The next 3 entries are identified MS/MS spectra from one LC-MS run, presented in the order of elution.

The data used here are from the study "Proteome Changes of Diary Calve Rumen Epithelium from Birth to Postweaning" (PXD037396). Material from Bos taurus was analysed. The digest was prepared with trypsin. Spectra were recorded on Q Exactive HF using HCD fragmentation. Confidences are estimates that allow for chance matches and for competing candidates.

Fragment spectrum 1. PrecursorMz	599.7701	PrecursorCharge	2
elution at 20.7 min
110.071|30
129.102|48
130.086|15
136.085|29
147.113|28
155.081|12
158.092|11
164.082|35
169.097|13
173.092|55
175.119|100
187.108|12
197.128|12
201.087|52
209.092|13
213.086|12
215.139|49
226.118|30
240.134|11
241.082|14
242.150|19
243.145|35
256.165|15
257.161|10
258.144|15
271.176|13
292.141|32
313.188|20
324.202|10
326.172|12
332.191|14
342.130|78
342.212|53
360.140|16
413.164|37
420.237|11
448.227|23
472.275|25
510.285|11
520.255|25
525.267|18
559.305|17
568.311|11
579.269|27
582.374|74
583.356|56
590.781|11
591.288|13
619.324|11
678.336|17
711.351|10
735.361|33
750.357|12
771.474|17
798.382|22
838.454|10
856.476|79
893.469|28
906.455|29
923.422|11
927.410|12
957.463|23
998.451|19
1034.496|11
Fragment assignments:
147.11,y1 +K
525.27,y4 +YQS
711.35,y5 +W
798.38,y6 +S
927.41,y7 +E
998.45,y8 +A
201.09,b2 +AE
129.10,y1-H2O
130.09,y1-NH3
173.09,a2
Candidate peptides:
- AEAESWYQSK (0.85)
Error: -3.8 ppm
Backbone bonds with an ion: 6 of 9
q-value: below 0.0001
Order not fixed by the main ion series: A1-E2, Y7-S9

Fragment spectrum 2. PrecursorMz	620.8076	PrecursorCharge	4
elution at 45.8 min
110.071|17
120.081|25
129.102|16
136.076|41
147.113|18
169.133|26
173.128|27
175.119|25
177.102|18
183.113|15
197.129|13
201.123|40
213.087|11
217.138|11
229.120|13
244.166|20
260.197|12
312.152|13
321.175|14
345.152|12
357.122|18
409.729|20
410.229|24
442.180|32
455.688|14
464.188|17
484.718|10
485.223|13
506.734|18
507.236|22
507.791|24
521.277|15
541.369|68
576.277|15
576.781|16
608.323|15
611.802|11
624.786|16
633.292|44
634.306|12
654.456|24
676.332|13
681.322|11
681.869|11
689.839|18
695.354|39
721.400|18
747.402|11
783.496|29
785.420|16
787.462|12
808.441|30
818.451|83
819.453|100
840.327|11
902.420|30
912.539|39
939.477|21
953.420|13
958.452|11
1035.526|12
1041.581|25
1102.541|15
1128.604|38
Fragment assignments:
147.11,y1 +K
321.18,y3 +SS
608.32,y6 +STV
695.35,y7 +S
808.44,y8 +L
939.48,y9 +M
1102.54,y10 +Y
576.28,b10²⁺
633.29,b11²⁺ +N
689.84,b12²⁺ +L
129.10,y1-H2O
624.79,b11-NH3²⁺
681.32,b12-NH3²⁺
521.28,int. LYML
110.07,immonium H
136.08,immonium Y
576.78,b10²⁺ M+1
Candidate peptides:
- EKNQDHSALQNLYMLSSTVSSK (0.90)
Error: -0.0 ppm
Backbone bonds with an ion: 9 of 21
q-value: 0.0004
Order not fixed by the main ion series: E1-Q10, S17-V19
Probable second peptide in the scan: LSEEELPAILK [z=2] - b2 201.12, y2 260.20, y5 541.37, y6 654.46, y7 783.50, y8 912.54, y9 1041.58, y10 1128.60

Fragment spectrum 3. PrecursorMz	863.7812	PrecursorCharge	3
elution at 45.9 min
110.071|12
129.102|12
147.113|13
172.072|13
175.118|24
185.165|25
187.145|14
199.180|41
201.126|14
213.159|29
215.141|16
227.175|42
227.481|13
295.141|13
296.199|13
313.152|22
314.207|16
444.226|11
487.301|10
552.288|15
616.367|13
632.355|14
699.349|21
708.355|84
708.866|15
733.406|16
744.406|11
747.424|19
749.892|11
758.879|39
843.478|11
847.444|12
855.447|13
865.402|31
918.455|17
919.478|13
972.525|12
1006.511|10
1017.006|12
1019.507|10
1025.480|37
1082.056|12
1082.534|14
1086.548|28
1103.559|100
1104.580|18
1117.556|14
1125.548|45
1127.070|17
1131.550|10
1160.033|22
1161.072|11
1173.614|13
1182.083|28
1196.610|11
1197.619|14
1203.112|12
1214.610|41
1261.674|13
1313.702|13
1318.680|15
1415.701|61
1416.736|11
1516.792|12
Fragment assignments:
175.12,y1 +R
616.37,y5
747.42,y6 +M
1025.48,y18²⁺
1125.55,y20²⁺ +SL
1182.08,y21²⁺ +I
227.18,b2 +LL
855.45,b16-H2O²⁺
199.18,a2
Candidate peptides:
- LLISLSQGNRDESTNVDMTLVQR (0.90)
Error: -0.4 ppm
Backbone bonds with an ion: 6 of 22
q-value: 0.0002
Order not fixed by the main ion series: S4-L5, S6-D17, T19-Q22